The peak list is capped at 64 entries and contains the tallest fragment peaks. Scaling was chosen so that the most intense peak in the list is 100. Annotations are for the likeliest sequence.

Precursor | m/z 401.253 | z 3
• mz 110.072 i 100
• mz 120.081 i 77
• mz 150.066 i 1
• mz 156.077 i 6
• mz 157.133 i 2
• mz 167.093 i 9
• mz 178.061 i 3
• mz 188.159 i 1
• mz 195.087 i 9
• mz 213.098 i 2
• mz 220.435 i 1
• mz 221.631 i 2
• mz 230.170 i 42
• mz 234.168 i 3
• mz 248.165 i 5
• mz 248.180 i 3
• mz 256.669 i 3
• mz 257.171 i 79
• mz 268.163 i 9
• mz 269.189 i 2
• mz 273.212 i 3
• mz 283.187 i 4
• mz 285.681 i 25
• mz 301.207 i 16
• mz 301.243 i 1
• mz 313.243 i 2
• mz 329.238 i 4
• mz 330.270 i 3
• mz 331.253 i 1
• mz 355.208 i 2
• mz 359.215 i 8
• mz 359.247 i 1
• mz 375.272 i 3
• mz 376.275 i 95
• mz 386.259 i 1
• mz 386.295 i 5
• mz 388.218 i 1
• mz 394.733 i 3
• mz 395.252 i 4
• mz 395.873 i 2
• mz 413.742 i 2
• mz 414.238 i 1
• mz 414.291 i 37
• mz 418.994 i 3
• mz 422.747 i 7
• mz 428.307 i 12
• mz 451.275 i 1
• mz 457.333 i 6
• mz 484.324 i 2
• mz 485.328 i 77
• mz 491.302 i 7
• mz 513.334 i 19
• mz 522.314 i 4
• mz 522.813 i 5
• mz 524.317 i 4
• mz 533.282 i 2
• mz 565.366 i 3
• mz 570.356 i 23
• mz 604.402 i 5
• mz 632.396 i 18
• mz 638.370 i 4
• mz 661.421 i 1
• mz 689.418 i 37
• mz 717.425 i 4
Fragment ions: 376.275 = y(1), 513.334 = y(2), 257.171 = y(2)++, 570.356 = y(3), 285.681 = y(3)++, 717.425 = y(4), 359.215 = y(4)++, 394.733 = y(5)++, 451.275 = y(6)++, 301.207 = b(1), 414.291 = b(2), 485.328 = b(3), 632.396 = b(4), 689.418 = b(5), 413.742 = b(6)++, 359.247 = y(1)-NH3, 273.212 = a(1), 386.295 = a(2), 457.333 = a(3), 604.402 = a(4), 661.421 = a(5), 395.252 = parent-H2O+++, 167.093 = internal-GH-CO, 195.087 = internal-GH, 110.072 = imm H, 120.081 = imm F, 230.170 = intact tag
Call: (tmt)-ALAFGHK(tmt) - 99%
Theoretical neutral mass: 1200.7385 Da
Intensity explained: 85%
Cleavages seen: 6 of 6
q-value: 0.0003
Protein match: inorganic diphosphatase (DQK91_20870, A0A6M4XCM7)
Species: Oceanidesulfovibrio marinus
Cleavage: one end was not made by the enzyme
Order not shown by the fragments: none

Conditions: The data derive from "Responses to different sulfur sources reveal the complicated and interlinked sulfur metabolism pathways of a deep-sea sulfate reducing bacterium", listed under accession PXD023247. The analysed material came from Oceanidesulfovibrio marinus. Conditions of this sample: run type: fraction series; strain: CS1; material: cells. Digest: trypsin. Setup: Q Exactive Plus, HCD.